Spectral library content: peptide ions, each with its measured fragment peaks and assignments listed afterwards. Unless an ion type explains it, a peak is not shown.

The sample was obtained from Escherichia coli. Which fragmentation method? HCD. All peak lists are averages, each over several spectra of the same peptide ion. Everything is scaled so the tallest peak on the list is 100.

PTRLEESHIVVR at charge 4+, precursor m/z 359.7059
102.056 [8] imm E
110.072 [100] imm H
158.093 [6] y_1-NH3+
175.119 [39] y_1+
197.104 [5] internal SH-CO
225.099 [5] internal SH
257.161 [9] y_2-NH3+
274.188 [22] y_2+
312.204 [7] y_5++
355.719 [7] y_6++
373.256 [63] y_3+
446.922 [25] y_11+++
475.744 [8] b_8++
486.341 [37] y_4+
500.284 [6] internal TRLE
726.376 [8] b_6+
785.414 [4] a_7+
795.399 [8] b_7-H2O+
813.411 [13] b_7+
Confidence: 99%

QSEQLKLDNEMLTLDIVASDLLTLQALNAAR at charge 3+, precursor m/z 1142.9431
246.158 [13] y_2+
317.195 [17] y_3+
330.168 [20] internal TLD
431.239 [46] y_4+
544.323 [27] y_5+
569.260 [8] b_5-NH3+
586.287 [11] b_5+
615.361 [47] y_6+
658.814 [9] b_11++
715.360 [11] b_12++
743.420 [77] y_7+
756.876 [18] b_13-H2O++
757.373 [20] b_13-NH3++
765.880 [11] b_13++
856.505 [50] y_8+
870.932 [20] b_15-H2O++
879.937 [46] b_15++
927.481 [10] b_16-H2O++
936.480 [9] b_16++
942.495 [8] b_8+
957.552 [100] y_9+
1070.638 [59] y_10+
1168.564 [10] b_10-NH3+
1183.723 [29] y_11+
1185.575 [8] b_10+
1298.752 [31] y_12+
1316.625 [11] b_11+
1385.783 [60] y_13+
1412.685 [10] b_12-NH3+
1429.711 [14] b_12+
1439.802 [8] y_14-NH3+
1456.819 [61] y_14+
1555.890 [34] y_15+
1784.004 [10] y_17+
Confidence: 99%

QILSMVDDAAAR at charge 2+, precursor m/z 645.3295
175.119 [46] y_1+
214.155 [100] a_2+
224.139 [32] b_2-H2O+
242.149 [35] b_2+
388.230 [33] y_4+
503.255 [22] y_5+
618.283 [33] y_6+
717.352 [41] y_7+
848.391 [26] y_8+
935.424 [65] y_9+
1048.508 [66] y_10+
Confidence: 99%